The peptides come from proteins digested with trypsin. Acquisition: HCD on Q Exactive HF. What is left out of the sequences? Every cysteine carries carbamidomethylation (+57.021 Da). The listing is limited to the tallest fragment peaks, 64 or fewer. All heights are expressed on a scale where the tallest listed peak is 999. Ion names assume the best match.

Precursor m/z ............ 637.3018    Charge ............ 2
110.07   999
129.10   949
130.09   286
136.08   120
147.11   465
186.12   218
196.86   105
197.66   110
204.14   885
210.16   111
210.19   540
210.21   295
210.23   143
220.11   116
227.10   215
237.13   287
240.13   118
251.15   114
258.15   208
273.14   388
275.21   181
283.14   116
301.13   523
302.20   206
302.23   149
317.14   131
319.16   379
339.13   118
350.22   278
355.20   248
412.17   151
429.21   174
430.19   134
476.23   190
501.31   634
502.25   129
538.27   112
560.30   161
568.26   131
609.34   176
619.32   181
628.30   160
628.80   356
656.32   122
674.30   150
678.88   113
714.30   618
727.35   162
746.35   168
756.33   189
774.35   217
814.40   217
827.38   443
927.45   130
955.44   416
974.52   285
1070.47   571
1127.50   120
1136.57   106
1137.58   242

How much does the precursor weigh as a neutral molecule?
Neutral mass = 2 × (m/z − 1.00728) = 1272.589 Da.

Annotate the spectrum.
y1-H2O 129.10
y1-NH3 130.09
y1 147.11
y2-H2O 186.12
y2 204.14
b2 317.14
y3 319.16
y4-H2O 429.21
y4-NH3 430.19
y5 560.30
precursor-H2O++ 628.30
precursor-NH3++ 628.80
b6 714.30
y7 746.35
b7 827.38
b8 955.44
b9 1070.47
b10 1127.50

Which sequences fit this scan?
{"CRNPGELQN(+0.98)GK": "99%"}

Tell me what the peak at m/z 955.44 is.
The ion at m/z 955.44 is b8, corresponding to the first 8 residues (CRNPGELQ), charge 1+.

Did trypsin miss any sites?
Yes: after R2 (1 in all).